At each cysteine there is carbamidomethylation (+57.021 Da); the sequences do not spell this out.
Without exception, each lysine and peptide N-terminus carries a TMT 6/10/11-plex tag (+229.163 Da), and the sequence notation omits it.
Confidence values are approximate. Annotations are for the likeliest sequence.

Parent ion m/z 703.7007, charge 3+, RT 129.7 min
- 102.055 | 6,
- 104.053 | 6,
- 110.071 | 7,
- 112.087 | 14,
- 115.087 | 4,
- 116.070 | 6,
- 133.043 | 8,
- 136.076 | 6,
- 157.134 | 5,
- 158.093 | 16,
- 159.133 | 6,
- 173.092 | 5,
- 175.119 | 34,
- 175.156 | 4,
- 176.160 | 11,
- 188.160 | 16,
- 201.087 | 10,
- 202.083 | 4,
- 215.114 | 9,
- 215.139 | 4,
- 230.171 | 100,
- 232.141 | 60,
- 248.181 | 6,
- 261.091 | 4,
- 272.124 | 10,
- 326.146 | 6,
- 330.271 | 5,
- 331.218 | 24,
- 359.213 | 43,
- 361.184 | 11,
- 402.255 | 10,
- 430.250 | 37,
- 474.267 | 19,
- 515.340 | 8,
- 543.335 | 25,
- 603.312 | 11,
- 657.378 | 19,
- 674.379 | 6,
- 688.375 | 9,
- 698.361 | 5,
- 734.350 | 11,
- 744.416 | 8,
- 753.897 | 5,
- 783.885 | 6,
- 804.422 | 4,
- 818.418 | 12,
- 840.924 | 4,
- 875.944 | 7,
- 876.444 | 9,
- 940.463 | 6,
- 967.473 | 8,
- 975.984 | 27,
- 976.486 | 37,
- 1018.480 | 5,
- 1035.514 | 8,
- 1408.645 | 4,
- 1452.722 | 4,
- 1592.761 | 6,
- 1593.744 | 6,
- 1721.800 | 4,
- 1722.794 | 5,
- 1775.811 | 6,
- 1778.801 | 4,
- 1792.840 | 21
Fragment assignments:
ion	m/z
cleaved tag	230.171
y2+	232.141
b1+	359.213
b2+	430.250
y1+	175.119
b3+	543.335
a1+	331.218
b4+	657.378
y4+	474.267
y1-NH3+	158.093
imm R-NH3	112.087
b10++	818.418
y3+	361.184
y6+	734.350
y5+	603.312
a2+	402.255
y2-NH3+	215.114
y13++ isotope	876.444
b8++	688.375
imm C(cam)	133.043
b5+	744.416
a3+	515.340
y13++	875.944
imm E	102.055
y11++	783.885
imm M	104.053
b9++	753.897
b7+	1018.480
internal ME	261.091
internal NS	202.083
y10+	1452.722
Shortlist:
1) EALNSCNKMEIEGR (prob. 99%)
Modifications: only the fixed ones
Formula: C81[13C]8H151N23[15N]2O29S2
Calculated monoisotopic mass: 2108.0760 Da
Cleavages seen: 12 of 13
Protein match: Nucleolin (Ncl, P09405)
Position in protein: 539-552
Taxon: Mus musculus
Order not fixed by the main ion series: C6-N7

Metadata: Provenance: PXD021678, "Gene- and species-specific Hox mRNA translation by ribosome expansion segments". The material is from Mus musculus. The study asks how a stem-loop in the 5' UTR of mouse Hoxa9 mRNA recruits ribosomes through rRNA expansion segment ES9S. RNA-protein complexes were pulled down with 4xS1m-aptamer fusion RNAs (Hoxa9 elements P3 and P4 in C3H/10T1/2 cell lysate; Hoxa9 IRES180 and an unrelated viral IRES in E11.5 embryo lysate) against an aptamer-only control, and quantified by TMT 6plex. Sample details: strain: C3H/10T1/2; material: cell lysate; extract: 4xS1m aptamer RNA pulldown, RNase A eluate. Protein cleavage by trypsin. MS instrument: LTQ Orbitrap Elite | fragmentation: HCD.